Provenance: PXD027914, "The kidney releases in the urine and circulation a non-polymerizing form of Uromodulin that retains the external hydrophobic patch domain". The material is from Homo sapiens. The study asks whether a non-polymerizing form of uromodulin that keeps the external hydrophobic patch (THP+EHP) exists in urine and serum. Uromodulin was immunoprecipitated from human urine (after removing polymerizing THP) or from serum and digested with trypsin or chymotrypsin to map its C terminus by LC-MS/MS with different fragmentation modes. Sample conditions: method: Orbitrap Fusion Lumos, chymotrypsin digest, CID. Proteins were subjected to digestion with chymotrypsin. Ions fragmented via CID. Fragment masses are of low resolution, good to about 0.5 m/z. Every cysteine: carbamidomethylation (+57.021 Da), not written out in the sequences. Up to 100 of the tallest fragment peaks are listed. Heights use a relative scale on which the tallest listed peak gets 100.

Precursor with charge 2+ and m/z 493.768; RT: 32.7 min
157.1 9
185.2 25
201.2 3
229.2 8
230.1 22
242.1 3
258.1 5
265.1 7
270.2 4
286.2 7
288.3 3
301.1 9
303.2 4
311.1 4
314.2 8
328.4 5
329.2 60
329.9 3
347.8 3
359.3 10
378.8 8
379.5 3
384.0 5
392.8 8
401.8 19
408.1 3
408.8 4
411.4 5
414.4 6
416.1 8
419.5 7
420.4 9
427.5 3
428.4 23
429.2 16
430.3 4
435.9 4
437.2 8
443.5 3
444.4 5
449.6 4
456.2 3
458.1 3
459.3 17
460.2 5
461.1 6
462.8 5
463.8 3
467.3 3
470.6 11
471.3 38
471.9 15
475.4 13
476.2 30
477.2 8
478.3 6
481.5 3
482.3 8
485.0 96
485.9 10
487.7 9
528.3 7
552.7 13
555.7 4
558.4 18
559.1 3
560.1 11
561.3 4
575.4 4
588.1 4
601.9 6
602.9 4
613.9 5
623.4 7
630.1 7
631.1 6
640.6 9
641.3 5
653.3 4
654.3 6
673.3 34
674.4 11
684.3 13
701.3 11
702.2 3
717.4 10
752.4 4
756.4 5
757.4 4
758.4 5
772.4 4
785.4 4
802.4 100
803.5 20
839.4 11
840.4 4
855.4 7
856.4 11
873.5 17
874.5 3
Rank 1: LAEDVRGNL, 99%
Calculated monoisotopic mass: 985.5193 Da
Share of listed intensity explained: 45%
Bonds covered: 6 of 8
Source protein: Apolipoprotein A-IV (APOA4, P06727)
Protein's organism: Homo sapiens
Order not fixed by the main ion series: G7-L9
Peaks accounted for:
  157.1 a(2)
  185.2 b(2)
  230.1 y(4)^2
  303.2 y(3)
  314.2 b(3)
  401.8 y(7)^2
  428.4 b(8)^2 or y(8)-H2O^2
  437.2 y(8)^2
  459.3 y(4)
  460.2 y(4) M+1
  485.0 prec-H2O^2
  528.3 b(5)
  558.4 y(5)
  673.3 y(6)
  674.4 y(6) M+1
  684.3 b(6)
  785.4 y(7)-NH3
  802.4 y(7)
  803.5 y(7) M+1
  856.4 y(8)-NH3
  873.5 y(8)
  874.5 y(8) M+1